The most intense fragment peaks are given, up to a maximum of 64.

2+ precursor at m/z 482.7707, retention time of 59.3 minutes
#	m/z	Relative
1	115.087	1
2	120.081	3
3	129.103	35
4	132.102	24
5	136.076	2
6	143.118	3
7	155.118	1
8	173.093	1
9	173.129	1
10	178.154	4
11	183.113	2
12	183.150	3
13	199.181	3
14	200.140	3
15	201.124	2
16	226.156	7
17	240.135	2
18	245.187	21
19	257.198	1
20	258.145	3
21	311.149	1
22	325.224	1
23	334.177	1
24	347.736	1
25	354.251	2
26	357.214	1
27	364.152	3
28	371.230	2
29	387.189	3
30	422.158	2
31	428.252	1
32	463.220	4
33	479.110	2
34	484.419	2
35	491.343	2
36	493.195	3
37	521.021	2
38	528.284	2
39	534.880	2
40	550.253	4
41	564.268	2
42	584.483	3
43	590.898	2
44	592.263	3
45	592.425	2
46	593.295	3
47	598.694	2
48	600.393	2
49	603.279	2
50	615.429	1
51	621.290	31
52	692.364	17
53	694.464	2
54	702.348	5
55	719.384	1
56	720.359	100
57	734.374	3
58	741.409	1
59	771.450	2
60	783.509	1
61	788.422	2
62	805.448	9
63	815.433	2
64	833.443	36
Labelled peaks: y1 +I 132.10, y2 +L 245.19, b2 +KE 258.15, b3 +E 387.19, b4 +Y 550.25, b5 +A 621.29, b5++ 311.15, b6 +V 720.36, b7 +L 833.44, b2-H2O 240.14, b5-H2O 603.28, b6-H2O 702.35, b7-H2O 815.43, a5 593.30, a6 692.36, a7 805.45, YAV internal 334.18, EYA internal 364.15, EEY internal 422.16, EYAV internal 463.22, EEYA internal 493.20, immonium Y 136.08
Best candidate: KEEYAVLI
How sure: 0.99
Mods: none
Elemental formula: C45H73N9O14
Error: -0.9 ppm
Bonds covered: 6 of 7
Precursor neutral mass: 963.527 Da

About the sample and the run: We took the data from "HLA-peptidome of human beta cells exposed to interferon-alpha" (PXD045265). The sample analysed here came from Homo sapiens. These are peptides measured without any protease digest. Measured on Q Exactive HF.